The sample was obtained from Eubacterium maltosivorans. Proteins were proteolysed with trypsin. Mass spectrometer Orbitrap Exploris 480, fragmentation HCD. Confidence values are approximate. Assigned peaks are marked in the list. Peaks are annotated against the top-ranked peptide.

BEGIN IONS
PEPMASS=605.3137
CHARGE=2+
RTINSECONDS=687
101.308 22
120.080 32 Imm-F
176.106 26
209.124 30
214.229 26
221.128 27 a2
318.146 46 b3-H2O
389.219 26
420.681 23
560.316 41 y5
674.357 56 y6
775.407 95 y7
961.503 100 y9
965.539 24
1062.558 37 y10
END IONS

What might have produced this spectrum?
FTSVTNGVTQR [0.99]